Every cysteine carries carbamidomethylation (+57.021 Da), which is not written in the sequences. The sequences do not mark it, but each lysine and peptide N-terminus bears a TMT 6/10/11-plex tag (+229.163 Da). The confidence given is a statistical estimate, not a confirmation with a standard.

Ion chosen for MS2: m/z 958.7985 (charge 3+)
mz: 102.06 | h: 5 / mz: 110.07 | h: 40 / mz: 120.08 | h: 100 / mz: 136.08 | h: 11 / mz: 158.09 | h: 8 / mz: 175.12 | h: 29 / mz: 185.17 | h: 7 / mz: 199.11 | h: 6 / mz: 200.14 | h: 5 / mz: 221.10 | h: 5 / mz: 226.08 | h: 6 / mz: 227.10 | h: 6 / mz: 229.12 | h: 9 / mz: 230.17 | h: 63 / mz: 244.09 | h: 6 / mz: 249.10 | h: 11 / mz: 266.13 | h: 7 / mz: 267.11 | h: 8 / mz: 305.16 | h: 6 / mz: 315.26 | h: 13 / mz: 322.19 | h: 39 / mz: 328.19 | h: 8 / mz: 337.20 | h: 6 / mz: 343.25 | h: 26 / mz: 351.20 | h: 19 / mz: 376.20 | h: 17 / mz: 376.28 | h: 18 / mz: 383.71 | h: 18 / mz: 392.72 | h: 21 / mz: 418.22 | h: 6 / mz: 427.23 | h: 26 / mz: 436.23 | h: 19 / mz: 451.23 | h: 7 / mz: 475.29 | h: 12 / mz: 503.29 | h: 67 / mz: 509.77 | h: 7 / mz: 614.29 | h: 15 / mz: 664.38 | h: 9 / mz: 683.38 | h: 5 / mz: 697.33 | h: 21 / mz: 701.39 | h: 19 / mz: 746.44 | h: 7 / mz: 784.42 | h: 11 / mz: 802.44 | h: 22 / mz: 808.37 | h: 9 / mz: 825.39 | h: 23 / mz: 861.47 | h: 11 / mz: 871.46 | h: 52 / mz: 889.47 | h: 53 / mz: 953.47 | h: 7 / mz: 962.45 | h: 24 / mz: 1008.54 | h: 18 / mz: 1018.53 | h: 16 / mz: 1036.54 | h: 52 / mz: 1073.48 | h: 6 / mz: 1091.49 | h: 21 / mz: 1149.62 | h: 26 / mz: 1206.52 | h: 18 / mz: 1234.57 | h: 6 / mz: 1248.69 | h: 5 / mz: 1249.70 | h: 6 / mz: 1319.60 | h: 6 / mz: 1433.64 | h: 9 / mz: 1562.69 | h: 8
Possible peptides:
* LCPTTSFLVENLDEHQM[Oxidation]YEFR | high
Mods: oxidation on M17 | Formula: C124[13C]4H193N30[15N]O40S2 | Intensity explained: 80% | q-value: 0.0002 | Organism: Mus musculus | Measured neutral mass: 2873.374 Da | Residues whose order the peaks leave open: P3-T4, E10-M17
Ion assignments:
120.08,Imm-F
503.29,b2
230.17,cleaved tag
889.47,b6
871.46,b6-H2O
1036.54,b7
110.07,Imm-H
322.19,y2
175.12,y1
343.25,b1
1149.62,b8
962.45,y7-CH4SO
825.39,y6-CH4SO
802.44,b5
1091.49,y8-CH4SO
697.33,y5-CH4SO
701.39,b4
1206.52,y9-CH4SO
1008.54,a7
1018.53,b7-H2O
614.29,y4
315.26,a1
475.29,a2
136.08,Imm-Y
861.47,a6
784.42,b5-H2O
249.10,internal EH-H2O
229.12,internal VE
1433.64,y11-CH4SO
267.11,internal EH
1562.69,y12-CH4SO
158.09,y1-NH3
451.23,y3
266.13,internal HQ
199.11,internal PT
1249.70,b9 isotope
305.16,y2-NH3
244.09,internal EN
226.08,internal EN-H2O
1319.60,y10-CH4SO
102.06,Imm-E
683.38,b4-H2O
1248.69,b9

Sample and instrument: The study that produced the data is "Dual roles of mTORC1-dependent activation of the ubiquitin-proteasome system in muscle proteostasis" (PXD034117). Sample: Mus musculus. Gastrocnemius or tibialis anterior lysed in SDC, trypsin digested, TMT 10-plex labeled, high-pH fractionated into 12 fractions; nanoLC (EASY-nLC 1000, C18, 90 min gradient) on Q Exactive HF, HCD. Sample conditions: material: skeletal muscle. Proteins were subjected to digestion with trypsin. Run on Q Exactive HF.